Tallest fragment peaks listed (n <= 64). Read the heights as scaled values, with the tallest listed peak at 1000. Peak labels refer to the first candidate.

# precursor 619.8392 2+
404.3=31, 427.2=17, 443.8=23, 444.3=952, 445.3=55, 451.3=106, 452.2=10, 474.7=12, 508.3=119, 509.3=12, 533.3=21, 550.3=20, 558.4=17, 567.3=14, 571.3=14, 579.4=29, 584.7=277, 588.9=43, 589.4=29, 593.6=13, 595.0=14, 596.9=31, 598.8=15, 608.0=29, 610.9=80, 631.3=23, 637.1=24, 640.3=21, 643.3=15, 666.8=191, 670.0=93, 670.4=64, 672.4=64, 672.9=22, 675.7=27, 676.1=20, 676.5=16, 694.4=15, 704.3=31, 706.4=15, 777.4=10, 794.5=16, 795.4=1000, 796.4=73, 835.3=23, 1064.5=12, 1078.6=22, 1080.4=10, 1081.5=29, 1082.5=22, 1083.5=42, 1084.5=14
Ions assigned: 444.3 [y4], 835.3 [y7 +EFD], 404.3 [b1 +(+304.21)-V], 533.3 [b2 +E], 795.4 [b4 +FD], 610.9 [precursor-H2O^2], 445.3 [y4 13C], 796.4 [b4 13C]
Assignment: (+304.21)-VEFDPATR
ID confidence: 98%
Precursor error: +0.9 ppm; Backbone bonds with an ion: 3 of 7; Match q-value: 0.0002; Species: Streptomyces formicae; Neutral mass: 1237.664 Da; Order not shown by the fragments: F3-D4, P5-R8

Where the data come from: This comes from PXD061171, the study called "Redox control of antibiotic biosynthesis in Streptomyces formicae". The biological material was derived from Streptomyces formicae. The sample: material: whole-cell biomass; medium: SFM agar; time: 5 days growth. Peptides were generated by digestion with trypsin. Mass spectrometer Orbitrap Eclipse, fragmentation CID. The fragment scans are low resolution (about ±0.5 m/z).